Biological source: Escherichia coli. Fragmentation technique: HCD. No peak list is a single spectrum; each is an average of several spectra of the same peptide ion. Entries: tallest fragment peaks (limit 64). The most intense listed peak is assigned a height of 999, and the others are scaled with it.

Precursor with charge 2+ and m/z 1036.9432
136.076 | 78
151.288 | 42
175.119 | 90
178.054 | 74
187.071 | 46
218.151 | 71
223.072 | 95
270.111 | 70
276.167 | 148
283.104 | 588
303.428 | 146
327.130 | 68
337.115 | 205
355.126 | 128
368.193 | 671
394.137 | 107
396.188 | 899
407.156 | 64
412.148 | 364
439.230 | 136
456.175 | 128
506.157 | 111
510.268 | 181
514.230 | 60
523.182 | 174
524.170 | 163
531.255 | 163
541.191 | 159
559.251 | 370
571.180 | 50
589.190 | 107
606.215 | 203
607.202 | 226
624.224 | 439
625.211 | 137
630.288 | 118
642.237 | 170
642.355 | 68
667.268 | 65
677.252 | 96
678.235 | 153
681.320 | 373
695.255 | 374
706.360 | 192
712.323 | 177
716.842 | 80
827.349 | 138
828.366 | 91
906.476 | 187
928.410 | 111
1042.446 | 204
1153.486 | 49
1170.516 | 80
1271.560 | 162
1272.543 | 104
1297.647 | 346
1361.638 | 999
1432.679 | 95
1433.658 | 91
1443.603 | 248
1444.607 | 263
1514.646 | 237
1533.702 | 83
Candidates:
1. Q(-17.03)GNLYAGDTQNTN(+0.98)SDAYTR - 99%
Mods: cyclisation to pyroglutamate on Q1 and deamidation on N13 | Formula: C85H125N25O36 | Calculated mass: 2071.8719 Da | Cleavages seen: 14 of 18 | Order taken from the database: Q1-N3, G7-D8, S14-D15
Annotated peaks: 136.076 [immonium Y]; 175.119 [y1+]; 276.167 [y2+]; 283.104 [b3+]; 368.193 [a4+]; 396.188 [b4+]; 407.156 [int. YAGD]; 439.230 [y3+]; 510.268 [y4+]; 531.255 [a5+]; 559.251 [b5+]; 630.288 [b6+]; 712.323 [y6+]; 827.349 [y7+]; 828.366 [y7+ M+1]; 928.410 [y8+]; 1042.446 [y9+]; 1153.486 [y10-NH3+]; 1170.516 [y10+]; 1271.560 [y11+]; 1272.543 [y11+ M+1]; 1443.603 [y13+]; 1444.607 [y13+ M+1]; 1514.646 [y14+]